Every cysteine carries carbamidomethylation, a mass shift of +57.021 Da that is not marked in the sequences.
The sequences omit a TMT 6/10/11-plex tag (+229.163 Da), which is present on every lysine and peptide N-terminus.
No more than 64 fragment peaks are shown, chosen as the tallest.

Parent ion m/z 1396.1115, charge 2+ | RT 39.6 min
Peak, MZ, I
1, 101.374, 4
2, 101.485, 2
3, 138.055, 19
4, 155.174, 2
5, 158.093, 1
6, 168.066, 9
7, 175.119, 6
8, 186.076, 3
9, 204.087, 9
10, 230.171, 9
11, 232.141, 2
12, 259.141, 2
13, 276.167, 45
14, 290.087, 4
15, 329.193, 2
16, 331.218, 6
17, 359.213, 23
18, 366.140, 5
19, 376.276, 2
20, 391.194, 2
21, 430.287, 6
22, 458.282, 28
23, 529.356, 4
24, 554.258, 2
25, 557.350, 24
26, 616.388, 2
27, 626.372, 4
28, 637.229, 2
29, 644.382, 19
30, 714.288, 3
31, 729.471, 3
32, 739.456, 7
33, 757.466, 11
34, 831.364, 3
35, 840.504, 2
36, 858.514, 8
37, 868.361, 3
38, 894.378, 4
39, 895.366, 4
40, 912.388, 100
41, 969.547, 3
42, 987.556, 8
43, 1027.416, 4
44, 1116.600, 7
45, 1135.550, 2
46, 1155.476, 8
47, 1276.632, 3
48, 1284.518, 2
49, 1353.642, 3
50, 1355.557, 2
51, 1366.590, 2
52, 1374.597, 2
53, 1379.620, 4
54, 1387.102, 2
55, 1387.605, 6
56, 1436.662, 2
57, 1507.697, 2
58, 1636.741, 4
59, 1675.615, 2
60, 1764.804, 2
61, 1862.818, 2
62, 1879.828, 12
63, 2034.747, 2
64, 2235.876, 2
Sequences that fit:
  EVVSLTEECCAEGADPTCYDTR (0.99)
Modified residues: only the fixed ones
Error: +3.5 ppm
Share of listed intensity explained: 82%
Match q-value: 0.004
Protein: Vitamin D-binding protein (Gc, P21614)
Position in protein: 66-87
Organism: Mus musculus
Measured neutral mass: 2790.208 Da
Order not shown by the fragments: G13-A14, P16-T17
Peak assignments:
158.093 → y1-17
175.119 → y1
230.171 → tag ion
259.141 → y2-17
276.167 → y2
331.218 → a1
359.213 → b1
391.194 → y3
430.287 → a2
458.282 → b2
529.356 → a3
554.258 → y4
557.350 → b3
616.388 → a4
626.372 → b4-18
637.229 → int. PTCYD
644.382 → b4
714.288 → y5
729.471 → a5
739.456 → b5-18
757.466 → b5
840.504 → b6-18
858.514 → b6
894.378 → y7-18
895.366 → y7-17
912.388 → y7
969.547 → b7-18
987.556 → b7
1027.416 → y8
1116.600 → b8
1155.476 → y10
1276.632 → b9
1284.518 → y11
1355.557 → y12
1387.102 → prec-18^2
1387.605 → prec-17^2
1436.662 → b10
1507.697 → b11
1636.741 → b12
1675.615 → y14
1764.804 → b14
1879.828 → b15
2034.747 → y17

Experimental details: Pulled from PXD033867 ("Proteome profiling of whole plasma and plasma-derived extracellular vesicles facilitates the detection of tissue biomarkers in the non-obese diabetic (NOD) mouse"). The sample material stems from Mus musculus. Sample conditions: strain: NOD; fraction: HiRIEF fraction 01. Digested with trypsin. Acquired on Q Exactive HF with HCD.